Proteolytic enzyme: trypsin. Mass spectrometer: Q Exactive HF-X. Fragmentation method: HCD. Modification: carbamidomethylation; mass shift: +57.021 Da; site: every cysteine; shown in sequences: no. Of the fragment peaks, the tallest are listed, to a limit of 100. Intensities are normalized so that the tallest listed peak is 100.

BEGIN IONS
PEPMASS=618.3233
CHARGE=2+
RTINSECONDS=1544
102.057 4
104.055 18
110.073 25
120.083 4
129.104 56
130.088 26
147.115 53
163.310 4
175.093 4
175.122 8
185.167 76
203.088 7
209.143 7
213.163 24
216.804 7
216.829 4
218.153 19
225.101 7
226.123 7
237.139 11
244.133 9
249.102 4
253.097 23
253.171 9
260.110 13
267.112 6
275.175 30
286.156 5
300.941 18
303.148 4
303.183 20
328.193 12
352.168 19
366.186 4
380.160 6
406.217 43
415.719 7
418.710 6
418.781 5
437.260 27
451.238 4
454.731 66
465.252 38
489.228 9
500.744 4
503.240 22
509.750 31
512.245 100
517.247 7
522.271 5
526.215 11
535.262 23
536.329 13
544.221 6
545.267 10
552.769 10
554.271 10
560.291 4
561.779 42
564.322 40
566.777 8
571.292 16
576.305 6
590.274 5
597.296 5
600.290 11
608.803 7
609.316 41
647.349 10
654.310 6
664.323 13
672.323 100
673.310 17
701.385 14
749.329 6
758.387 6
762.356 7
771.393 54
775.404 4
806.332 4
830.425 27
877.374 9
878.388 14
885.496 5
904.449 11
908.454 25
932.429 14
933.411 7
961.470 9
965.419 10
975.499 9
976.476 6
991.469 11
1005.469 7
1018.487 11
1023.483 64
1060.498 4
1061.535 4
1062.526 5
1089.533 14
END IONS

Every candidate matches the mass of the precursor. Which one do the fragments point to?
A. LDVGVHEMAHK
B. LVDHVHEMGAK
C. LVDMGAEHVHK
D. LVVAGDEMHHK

LVDHVHEMGAK, candidate B.

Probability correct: 0.99
Marked peaks: 672.32 is y6; 512.25 is y9++; 185.17 is a2; 454.73 is y8++; 1023.48 is y9; 129.10 is y1-H2O; 771.39 is y7; 147.12 is y1; 406.22 is y4; 561.78 is y10++; 609.32 is prec-H2O++; 564.32 is b5; 465.25 is b4; 509.75 is b9++; 275.18 is y3; 437.26 is a4; 830.43 is b7; 130.09 is y1-NH3; 908.45 is y8; 110.07 is imm H; 213.16 is b2; 535.26 is y5; 253.10 is internal DH; 503.24 is y9-H2O++; 352.17 is internal VDH; 218.15 is y2; 104.06 is imm M; 701.39 is b6; 1089.53 is b10; 260.11 is internal MGA; 536.33 is a5; 328.19 is b3; 1018.49 is b9; 237.14 is internal HV; 545.27 is b10++; 552.77 is y10-H2O++; 961.47 is b8; 489.23 is internal DHVH; 209.14 is internal HV-CO; 517.25 is y5-H2O; 1005.47 is y9-H2O; 415.72 is b7++; 225.10 is internal DH-CO; 654.31 is y6-H2O; 267.11 is internal HE; 366.19 is internal VHE; 1061.54 is a10; 102.06 is imm E; 451.24 is internal VDHV; 249.10 is internal HE-H2O; 500.74 is b9-H2O++